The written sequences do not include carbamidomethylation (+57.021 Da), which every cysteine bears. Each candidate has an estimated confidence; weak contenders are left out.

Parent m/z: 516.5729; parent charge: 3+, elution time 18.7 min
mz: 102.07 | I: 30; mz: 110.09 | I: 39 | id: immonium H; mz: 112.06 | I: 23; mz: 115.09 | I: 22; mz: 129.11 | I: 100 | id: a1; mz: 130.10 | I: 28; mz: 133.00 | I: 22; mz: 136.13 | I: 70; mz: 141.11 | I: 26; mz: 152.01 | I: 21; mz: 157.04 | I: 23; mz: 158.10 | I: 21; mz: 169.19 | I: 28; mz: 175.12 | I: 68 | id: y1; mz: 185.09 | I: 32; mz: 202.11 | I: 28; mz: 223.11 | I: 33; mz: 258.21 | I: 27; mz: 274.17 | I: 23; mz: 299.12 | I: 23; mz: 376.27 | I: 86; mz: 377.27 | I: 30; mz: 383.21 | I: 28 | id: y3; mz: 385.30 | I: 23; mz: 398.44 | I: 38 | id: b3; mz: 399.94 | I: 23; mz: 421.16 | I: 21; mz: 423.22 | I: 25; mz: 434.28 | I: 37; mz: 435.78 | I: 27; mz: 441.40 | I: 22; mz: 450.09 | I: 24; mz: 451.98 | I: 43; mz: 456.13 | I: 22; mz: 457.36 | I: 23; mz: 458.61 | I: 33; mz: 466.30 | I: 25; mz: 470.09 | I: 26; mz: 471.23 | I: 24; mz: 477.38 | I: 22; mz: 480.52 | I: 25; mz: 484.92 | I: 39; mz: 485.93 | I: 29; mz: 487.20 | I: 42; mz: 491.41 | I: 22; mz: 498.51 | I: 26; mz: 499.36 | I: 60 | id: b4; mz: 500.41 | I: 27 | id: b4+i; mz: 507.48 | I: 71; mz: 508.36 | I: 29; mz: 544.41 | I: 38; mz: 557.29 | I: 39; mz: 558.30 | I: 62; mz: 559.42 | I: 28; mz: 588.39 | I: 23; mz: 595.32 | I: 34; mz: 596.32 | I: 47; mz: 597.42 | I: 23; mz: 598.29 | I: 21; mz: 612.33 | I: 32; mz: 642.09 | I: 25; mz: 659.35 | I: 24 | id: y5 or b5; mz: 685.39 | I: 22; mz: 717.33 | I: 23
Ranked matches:
#1 RQLTCTEEM[Oxidation]AHR | fairly confident
Modified residues: oxidation on M9
Chemical formula: C60H102N22O22S2
Theoretical neutral mass: 1546.6980 Da
Explained intensity: 18%
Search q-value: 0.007
Protein's organism: Mus musculus
Precursor neutral mass: 1546.697 Da
Order not shown by the fragments: R1-L3, C5-M9, A10-H11

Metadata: Sampled organism(s): Mus musculus. The digesting enzyme was trypsin. MS2 resolution: low (0.5 m/z tolerance).